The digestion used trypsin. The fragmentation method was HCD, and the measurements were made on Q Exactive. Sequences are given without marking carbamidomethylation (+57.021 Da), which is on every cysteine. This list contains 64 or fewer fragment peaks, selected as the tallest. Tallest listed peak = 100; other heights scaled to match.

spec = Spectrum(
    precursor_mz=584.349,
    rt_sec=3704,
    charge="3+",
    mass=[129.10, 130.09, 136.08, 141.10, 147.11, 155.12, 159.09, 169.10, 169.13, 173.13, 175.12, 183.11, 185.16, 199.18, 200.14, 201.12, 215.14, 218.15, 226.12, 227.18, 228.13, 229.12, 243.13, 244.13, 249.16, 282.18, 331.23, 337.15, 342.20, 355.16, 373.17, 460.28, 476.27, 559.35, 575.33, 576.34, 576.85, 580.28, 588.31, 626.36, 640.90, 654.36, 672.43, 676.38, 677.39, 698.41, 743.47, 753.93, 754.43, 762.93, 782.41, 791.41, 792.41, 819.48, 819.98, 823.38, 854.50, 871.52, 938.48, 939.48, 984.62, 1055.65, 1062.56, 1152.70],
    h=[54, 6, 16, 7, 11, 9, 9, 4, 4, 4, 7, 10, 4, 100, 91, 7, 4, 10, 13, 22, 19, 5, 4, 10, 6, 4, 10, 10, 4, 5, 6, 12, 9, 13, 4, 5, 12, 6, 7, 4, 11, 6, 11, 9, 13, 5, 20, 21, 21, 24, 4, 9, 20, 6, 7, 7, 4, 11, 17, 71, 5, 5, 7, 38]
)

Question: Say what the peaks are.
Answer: 129.10: y1-H2O; 130.09: y1-NH3; 141.10: internal-PA-CO; 147.11: y1; 169.10: internal-PA; 199.18: a2; 200.14: y2-H2O; 201.12: y2-NH3; 215.14: internal-IE-CO; 218.15: y2; 227.18: b2; 229.12: internal-VE; 243.13: internal-IE; 244.13: internal-DK; 282.18: internal-PAL; 331.23: y3; 342.20: internal-LVE; 355.16: internal-EDK-H2O; 373.17: internal-EDK; 460.28: y4; 559.35: y5; 576.85: y11^2+; 640.90: y12^2+; 672.43: y6; 698.41: y13^2+; 743.47: y7; 753.93: y14-H2O^2+; 754.43: y14-H2O^2+ iso1; 762.93: y14^2+; 819.48: y15^2+; 819.98: y15^2+ iso1; 854.50: y8-NH3; 871.52: y8; 1055.65: y10; 1152.70: y11

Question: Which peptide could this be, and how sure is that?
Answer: LIEDKPALQALVELAK
Estimated confidence: confident, 99%

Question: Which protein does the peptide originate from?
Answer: Protein unc-45 homolog B (PSYICH_LOCUS8269, A0A9P0G9S0), residues 550 to 565.

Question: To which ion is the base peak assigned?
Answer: The identity of the m/z 199.18 peak is a2: the first 2 residues (LI), charge 1+, minus CO.

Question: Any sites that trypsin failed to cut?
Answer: No, none.